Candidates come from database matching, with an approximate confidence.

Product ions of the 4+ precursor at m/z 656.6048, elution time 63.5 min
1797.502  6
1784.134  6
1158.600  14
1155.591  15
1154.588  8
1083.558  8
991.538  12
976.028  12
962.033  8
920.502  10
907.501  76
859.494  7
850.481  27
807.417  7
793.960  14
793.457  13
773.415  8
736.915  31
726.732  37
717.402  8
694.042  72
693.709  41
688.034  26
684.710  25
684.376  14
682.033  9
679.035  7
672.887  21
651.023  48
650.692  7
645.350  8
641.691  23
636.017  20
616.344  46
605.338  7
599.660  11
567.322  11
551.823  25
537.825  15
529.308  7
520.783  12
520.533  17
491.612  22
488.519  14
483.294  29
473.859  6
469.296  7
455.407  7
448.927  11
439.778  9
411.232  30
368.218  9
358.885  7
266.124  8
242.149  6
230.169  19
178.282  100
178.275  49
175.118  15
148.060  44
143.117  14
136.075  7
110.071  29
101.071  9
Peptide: [TMT6plex]-SGFK[TMT6plex]SHELQLNNHQVQGLE 99%
Modified residues: a TMT 6/10/11-plex tag on the N-terminus and a TMT 6/10/11-plex tag on K4; Theoretical neutral mass: 2622.3920 Da; Precursor error: -0.7 ppm; Intensity explained: 57%; Measured neutral mass: 2622.390 Da; Specificity: one end was not made by the enzyme
Labelled peaks:
101.07 → imm(Q)
110.07 → imm(H)
148.06 → y_1
230.17 → tag ion
242.15 → LQ internal
266.12 → HQ internal
368.22 → b_6(3+)
411.23 → b_7(3+)
439.78 → b_4(2+)
448.93 → b_8(3+)
483.29 → b_5(2+)
491.61 → b_9(3+)
529.31 → b_10(3+)
551.82 → b_6(2+)
567.32 → b_11(3+)
605.34 → b_12(3+)
616.34 → b_7(2+)
651.02 → b_13(3+)
672.89 → b_8(2+)
693.71 → b_14(3+)
694.04 → b_14(3+) iso1
726.73 → b_15(3+)
736.92 → b_9(2+)
793.46 → b_10(2+)
793.96 → b_10(2+) iso1
850.48 → b_11(2+)
907.50 → b_12(2+)
976.03 → b_13(2+)

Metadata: Species in the dataset: Canis lupus familiaris and Angiostrongylus vasorum. Sample details: material: serum; health: healthy; tmt channels: Angiostrongylus vasorum ESP-treated and PBS control, 5 dogs each; extract: post-polymer N-terminal peptides (TAILS). Digestion: trypsin. Fragmentation was carried out by HCD, with Orbitrap Fusion Lumos as the instrument.